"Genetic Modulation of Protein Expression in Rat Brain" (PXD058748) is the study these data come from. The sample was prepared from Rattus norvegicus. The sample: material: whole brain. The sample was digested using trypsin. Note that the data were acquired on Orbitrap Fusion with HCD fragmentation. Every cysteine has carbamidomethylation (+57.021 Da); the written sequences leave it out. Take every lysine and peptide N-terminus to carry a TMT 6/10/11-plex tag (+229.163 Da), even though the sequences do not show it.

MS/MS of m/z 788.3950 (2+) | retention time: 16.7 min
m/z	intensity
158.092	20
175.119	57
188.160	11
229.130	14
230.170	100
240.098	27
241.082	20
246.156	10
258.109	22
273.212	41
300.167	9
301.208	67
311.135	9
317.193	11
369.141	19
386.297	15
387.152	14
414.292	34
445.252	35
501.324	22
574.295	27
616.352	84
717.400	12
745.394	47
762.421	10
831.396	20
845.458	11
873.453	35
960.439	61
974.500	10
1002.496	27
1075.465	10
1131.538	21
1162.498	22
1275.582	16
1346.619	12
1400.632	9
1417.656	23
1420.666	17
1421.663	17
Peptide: ALSDEQEEQAAR
How sure: secure, 99%
PTMs: only the fixed ones
Chemical formula: C61[13C]4H107N18[15N]O26
Calculated monoisotopic mass: 1574.7739 Da
Share of listed intensity explained: 88%
Bond coverage: 11 of 11
From protein: PHD finger protein 24 (Phf24, A0A8I6GMB9)
Residues: 239-250
Species: Rattus norvegicus
Order not fixed by the main ion series: none
Annotated peaks:
158.092	y1-17
175.119	y1
229.130	y2-17
230.170	cleaved tag
240.098	internal EQ-18
246.156	y2
258.109	internal EQ
273.212	a1
300.167	y3-17
301.208	b1
317.193	y3
369.141	internal EQE-18
386.297	a2
387.152	internal EQE
414.292	b2
445.252	y4
501.324	b3
574.295	y5
616.352	b4
717.400	a5
745.394	b5
831.396	y7
845.458	a6
873.453	b6
960.439	y8
974.500	a7
1002.496	b7
1075.465	y9
1131.538	b8
1162.498	y10
1275.582	y11